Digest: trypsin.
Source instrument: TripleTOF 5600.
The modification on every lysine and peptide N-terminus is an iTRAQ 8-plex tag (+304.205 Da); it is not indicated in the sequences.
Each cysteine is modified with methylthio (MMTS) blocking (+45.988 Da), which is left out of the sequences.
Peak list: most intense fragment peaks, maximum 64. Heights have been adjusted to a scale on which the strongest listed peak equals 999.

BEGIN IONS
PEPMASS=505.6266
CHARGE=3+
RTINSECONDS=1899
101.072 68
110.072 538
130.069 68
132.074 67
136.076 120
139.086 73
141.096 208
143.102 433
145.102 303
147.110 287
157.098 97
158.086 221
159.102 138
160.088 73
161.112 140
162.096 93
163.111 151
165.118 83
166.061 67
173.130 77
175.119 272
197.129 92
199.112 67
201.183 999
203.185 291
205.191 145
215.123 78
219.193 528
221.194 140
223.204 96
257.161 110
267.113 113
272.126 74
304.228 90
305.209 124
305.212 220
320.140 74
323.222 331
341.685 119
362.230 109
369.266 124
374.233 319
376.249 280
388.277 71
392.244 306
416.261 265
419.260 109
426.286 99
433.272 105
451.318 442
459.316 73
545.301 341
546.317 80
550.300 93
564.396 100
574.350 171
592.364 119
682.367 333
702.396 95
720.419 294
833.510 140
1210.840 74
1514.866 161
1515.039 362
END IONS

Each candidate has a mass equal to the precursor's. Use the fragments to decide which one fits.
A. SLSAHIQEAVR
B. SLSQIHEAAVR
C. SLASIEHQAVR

Best fit: B
A count of matched b and y ions gives 3 for A, 10 for B and 2 for C.

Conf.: 0.99
Interpreted peaks: 101.072 [Imm-Q], 110.072 [Imm-H], 175.119 [y1], 257.161 [y2-17], 272.126 [int. EAA], 305.212 [whole tag], 341.685 [y6^2], 392.244 [b1], 416.261 [y4], 545.301 [y5], 550.300 [b7^2], 574.350 [b3-18], 592.364 [b3], 682.367 [y6], 702.396 [b4-18], 720.419 [b4], 833.510 [b5], 1514.866 [precursor]